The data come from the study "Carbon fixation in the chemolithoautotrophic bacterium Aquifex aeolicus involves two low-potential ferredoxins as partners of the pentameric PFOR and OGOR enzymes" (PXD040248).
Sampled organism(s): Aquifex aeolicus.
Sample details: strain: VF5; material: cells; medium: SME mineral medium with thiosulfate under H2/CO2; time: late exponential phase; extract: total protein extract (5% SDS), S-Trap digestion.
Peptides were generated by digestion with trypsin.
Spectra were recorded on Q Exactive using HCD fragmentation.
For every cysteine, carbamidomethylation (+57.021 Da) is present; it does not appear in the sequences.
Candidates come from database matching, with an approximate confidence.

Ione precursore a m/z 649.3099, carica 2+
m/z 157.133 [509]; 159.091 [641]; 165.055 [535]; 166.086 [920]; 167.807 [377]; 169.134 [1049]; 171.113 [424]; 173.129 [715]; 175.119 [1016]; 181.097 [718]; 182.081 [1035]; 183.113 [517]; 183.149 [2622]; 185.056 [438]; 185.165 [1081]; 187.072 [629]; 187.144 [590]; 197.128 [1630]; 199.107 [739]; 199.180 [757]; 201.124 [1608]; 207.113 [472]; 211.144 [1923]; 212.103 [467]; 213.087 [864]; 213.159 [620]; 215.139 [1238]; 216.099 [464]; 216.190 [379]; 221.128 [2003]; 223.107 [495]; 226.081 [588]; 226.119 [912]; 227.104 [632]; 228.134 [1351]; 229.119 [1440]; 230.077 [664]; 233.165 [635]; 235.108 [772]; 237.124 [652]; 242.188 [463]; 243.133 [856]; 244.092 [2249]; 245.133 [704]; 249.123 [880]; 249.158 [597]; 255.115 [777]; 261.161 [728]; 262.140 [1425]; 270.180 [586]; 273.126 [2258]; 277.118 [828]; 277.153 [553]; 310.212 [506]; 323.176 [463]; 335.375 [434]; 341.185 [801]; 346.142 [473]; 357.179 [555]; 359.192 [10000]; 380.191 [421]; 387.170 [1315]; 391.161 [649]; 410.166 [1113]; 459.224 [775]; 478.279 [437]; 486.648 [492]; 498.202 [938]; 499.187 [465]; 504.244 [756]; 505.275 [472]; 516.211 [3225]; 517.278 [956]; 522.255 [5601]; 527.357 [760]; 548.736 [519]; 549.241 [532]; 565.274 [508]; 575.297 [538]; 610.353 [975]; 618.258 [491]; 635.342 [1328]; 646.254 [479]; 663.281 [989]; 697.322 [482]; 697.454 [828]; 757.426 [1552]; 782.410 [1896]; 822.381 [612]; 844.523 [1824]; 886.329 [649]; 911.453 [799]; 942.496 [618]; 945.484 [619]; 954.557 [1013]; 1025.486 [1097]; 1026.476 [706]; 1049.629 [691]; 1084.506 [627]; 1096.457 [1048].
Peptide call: [+27.9949]-MLNEFIYPDK (moderate, 80%)
Peak identities: [(262.140, "y2 +DK"), (359.192, "y3 +P"), (522.255, "y4 +Y"), (635.342, "y5 +I"), (782.410, "y6 +F"), (911.453, "y7 +E"), (1025.486, "y8 +N"), (273.126, "b2 +[+27.9949]-ML"), (387.170, "b3 +N"), (516.211, "b4 +E"), (663.281, "b5 +F"), (341.185, "y3-H2O"), (504.244, "y4-H2O"), (255.115, "b2-H2O"), (498.202, "b4-H2O"), (499.187, "b4-NH3"), (646.254, "b5-NH3"), (245.133, "a2"), (357.179, "int LNE"), (391.161, "int NEF")]